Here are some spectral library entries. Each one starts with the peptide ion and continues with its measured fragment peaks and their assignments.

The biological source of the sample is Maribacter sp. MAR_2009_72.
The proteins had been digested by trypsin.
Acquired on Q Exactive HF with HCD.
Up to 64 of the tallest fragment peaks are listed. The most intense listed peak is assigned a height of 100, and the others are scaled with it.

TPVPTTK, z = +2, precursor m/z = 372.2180
(64.440, 4)
(65.952, 4)
(70.066, 45) [Imm-P]
(72.081, 36) [Imm-V]
(73.047, 5)
(74.060, 41) [a_1]
(80.624, 4)
(83.859, 4)
(84.045, 13)
(84.081, 30) [Imm-K-NH3]
(86.097, 11)
(91.057, 5)
(91.393, 4)
(110.071, 4)
(129.102, 31) [y_1-H2O]
(130.086, 8) [y_1-NH3]
(147.113, 11) [y_1]
(153.102, 9)
(169.133, 53) [int PV-CO]
(171.113, 33) [a_2]
(175.120, 4)
(181.098, 6) [b_2-H2O]
(188.435, 5)
(197.128, 37) [int PV]
(199.108, 23) [b_2]
(213.377, 14)
(248.159, 10) [y_2]
(263.180, 4)
(282.145, 7) [int PTT-H2O]
(286.009, 5)
(295.450, 4)
(298.175, 9) [b_3]
(300.154, 6) [int PTT]
(304.102, 6)
(321.694, 59) [y_6^2+]
(325.934, 5)
(349.208, 5) [y_3]
(356.070, 7)
(359.194, 5)
(428.248, 16) [y_4-H2O]
(446.260, 100) [y_4]
(545.327, 18) [y_5]
Confidence in the match: almost certain, 99%

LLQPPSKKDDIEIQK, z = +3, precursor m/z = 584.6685
(129.102, 48) [y_1-H2O]
(130.086, 16) [y_1-NH3]
(136.075, 8)
(147.113, 23) [y_1]
(175.119, 14)
(187.144, 100)
(199.180, 56) [a_2]
(200.139, 10)
(208.108, 9)
(209.092, 6)
(215.139, 20)
(226.119, 8)
(227.175, 22) [b_2]
(235.144, 7)
(240.134, 8)
(242.150, 14)
(257.161, 13) [y_2-H2O]
(258.144, 15) [y_2-NH3]
(261.155, 15)
(275.172, 11) [y_2]
(327.129, 12)
(388.255, 9) [y_3]
(467.258, 9)
(468.238, 7)
(469.777, 17)
(485.266, 14)
(503.276, 17)
(503.606, 31)
(513.314, 22)
(535.768, 6)
(538.255, 10)
(556.347, 34)
(562.302, 8)
(566.333, 20)
(567.319, 15)
(575.786, 7)
(600.278, 11)
(602.329, 6) [y_10^2+]
(626.332, 13)
(630.382, 10) [y_5]
(638.328, 6)
(650.858, 18) [y_11^2+]
(673.422, 7)
(690.304, 10)
(690.877, 8) [y_12-NH3^2+]
(699.384, 90) [y_12^2+]
(728.367, 12)
(738.377, 10)
(739.384, 15)
(754.409, 17) [y_13-H2O^2+]
(754.901, 38) [y_13-NH3^2+]
(795.395, 7)
(801.483, 7)
(810.417, 22)
(905.407, 10)
(909.416, 11)
(952.471, 13)
(953.475, 50)
(994.485, 7)
(1010.513, 7)
(1022.504, 10)
(1070.517, 9)
(1123.595, 12)
(1300.704, 7) [y_11]
Confidence in the match: almost certain, 99%

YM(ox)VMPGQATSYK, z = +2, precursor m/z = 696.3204
(110.071, 4)
(120.081, 4)
(124.553, 3)
(129.102, 17) [y_1-H2O]
(130.086, 5) [y_1-NH3]
(136.075, 29) [Imm-Y]
(142.149, 4)
(147.113, 17) [y_1]
(175.119, 10)
(186.087, 4) [int GQ]
(188.140, 6)
(213.370, 5)
(213.392, 3)
(219.115, 13)
(223.108, 5) [int SY-CO]
(224.112, 6)
(230.081, 80)
(240.131, 4)
(247.109, 13) [b_2-CH4SO]
(251.103, 18) [int SY]
(257.161, 4)
(258.144, 7)
(275.172, 10)
(282.183, 4)
(283.143, 5) [int PGQ]
(294.079, 5)
(297.157, 4)
(299.172, 12)
(301.187, 17)
(304.090, 4)
(311.105, 82) [b_2]
(311.144, 5)
(315.165, 5)
(316.170, 6)
(332.192, 31)
(346.178, 10) [b_3-CH4SO]
(354.178, 4) [int PGQA]
(364.189, 7)
(365.191, 12)
(377.214, 7)
(378.152, 4) [int M(ox)VM]
(410.174, 59) [b_3]
(422.211, 7)
(438.235, 7)
(445.276, 18)
(446.279, 30)
(465.213, 5)
(498.258, 10) [y_4]
(512.326, 7)
(522.279, 3)
(541.217, 5) [b_4]
(550.268, 6)
(569.295, 6) [y_5]
(678.357, 11)
(679.342, 13) [y_6-H2O]
(730.886, 4)
(754.375, 8) [y_7]
(833.415, 8) [y_8-H2O]
(851.423, 100) [y_8]
(885.360, 4)
(964.454, 4) [y_9-H2O]
(982.465, 34) [y_9]
(1065.535, 7)
(1081.537, 28) [y_10]
Confidence in the match: almost certain, 99%

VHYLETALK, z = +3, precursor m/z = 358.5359
(84.045, 31) [Imm-E-H2O]
(84.081, 54) [Imm-K-NH3]
(86.097, 100) [Imm-L/I]
(87.055, 6)
(101.107, 5) [Imm-K]
(102.055, 52) [Imm-E]
(110.071, 17) [Imm-H]
(114.091, 9)
(120.081, 4)
(129.102, 65) [y_1-H2O]
(130.050, 16)
(130.086, 39) [y_1-NH3]
(136.075, 24) [Imm-Y]
(145.097, 8) [int TA-CO]
(147.112, 58) [y_1]
(149.240, 4)
(157.134, 9)
(159.113, 100)
(166.061, 11)
(173.092, 15) [int TA]
(175.119, 22)
(179.127, 5)
(185.091, 5)
(186.124, 4)
(187.107, 14)
(197.127, 16)
(204.135, 20)
(209.139, 9) [a_2]
(215.139, 20)
(220.108, 13)
(225.120, 5)
(226.119, 4)
(237.135, 62) [b_2]
(242.123, 4)
(242.186, 6) [y_2-H2O]
(243.147, 34)
(244.128, 6)
(249.158, 6)
(260.196, 36) [y_2]
(301.129, 10) [int HY]
(303.203, 16)
(304.078, 6)
(304.111, 6)
(313.508, 13)
(319.510, 7)
(331.233, 26) [y_3]
(335.171, 6)
(379.743, 8)
(386.215, 6)
(400.197, 91) [b_3]
(402.266, 5)
(414.209, 5) [int HYL]
(432.281, 29) [y_4]
(435.257, 30)
(442.207, 12)
(480.283, 5)
(481.281, 5)
(513.280, 15) [b_4]
(525.300, 5)
(543.314, 17) [y_5-H2O]
(561.321, 6) [y_5]
(567.310, 11)
(642.322, 5) [b_5]
(645.387, 14)
Confidence in the match: highly likely, 90%

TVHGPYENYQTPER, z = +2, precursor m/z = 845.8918
(128.874, 6)
(175.119, 9) [y_1]
(182.480, 8)
(195.087, 19) [int HG]
(195.420, 6)
(213.368, 17)
(213.392, 14)
(235.107, 11)
(304.078, 9)
(320.172, 11) [b_3-H2O]
(322.150, 10)
(335.193, 24)
(338.181, 28) [b_3]
(395.202, 12) [b_4]
(398.169, 22)
(401.214, 9) [y_3]
(448.277, 11)
(605.363, 28)
(611.339, 8)
(668.782, 7)
(686.374, 8)
(737.310, 8)
(745.834, 100) [y_12^2+]
(802.376, 10)
(818.421, 17)
(827.434, 17)
(907.413, 9) [y_7]
(911.476, 7)
(1036.468, 8) [y_8]
(1296.574, 36) [y_10]
(1297.598, 17)
(1353.606, 70) [y_11]
Confidence in the match: almost certain, 99%

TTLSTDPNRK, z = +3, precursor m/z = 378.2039
(84.045, 10)
(84.081, 50) [Imm-K-NH3]
(86.097, 67) [Imm-L/I]
(87.056, 6) [Imm-N]
(88.040, 9) [Imm-D]
(101.108, 5) [Imm-K]
(110.072, 6)
(112.076, 11)
(129.103, 63) [y_1-H2O]
(130.087, 73) [y_1-NH3]
(147.113, 35) [y_1]
(155.118, 10)
(157.098, 21)
(159.078, 4)
(161.092, 7) [int ST-CO]
(171.077, 8) [int ST-H2O]
(173.128, 16) [int LS-CO]
(175.107, 38) [a_2]
(185.093, 14) [b_2-H2O]
(187.145, 35) [int TL-CO]
(189.087, 9) [int ST]
(193.611, 7)
(197.128, 4) [int TL-H2O]
(201.124, 13) [int LS]
(203.103, 26) [b_2]
(215.140, 7) [int TL]
(226.155, 5)
(249.146, 5) [y_4-NH3^2+]
(254.124, 8)
(257.659, 100) [y_4^2+]
(271.152, 8) [int NR]
(275.206, 6)
(284.161, 6)
(286.103, 7)
(298.177, 10) [b_3-H2O]
(303.178, 5)
(304.111, 11)
(315.171, 6) [y_5^2+]
(320.194, 4)
(339.240, 5)
(356.691, 7) [y_6-H2O^2+]
(357.528, 4)
(365.697, 9) [y_6^2+]
(369.243, 10)
(369.737, 5)
(382.691, 5)
(386.215, 24)
(409.212, 32) [y_7^2+]
(417.202, 6)
(417.260, 11) [y_3]
(450.217, 10)
(453.294, 8)
(465.754, 27) [y_8^2+]
(481.293, 15)
(485.277, 6)
(497.282, 5) [y_4-NH3]
(514.310, 89) [y_4]
(516.279, 5) [y_9^2+]
(609.383, 49)
(627.392, 14)
(629.336, 17) [y_5]
(730.391, 16) [y_6]
(817.415, 22) [y_7]
(1043.745, 4)
Confidence in the match: almost certain, 99%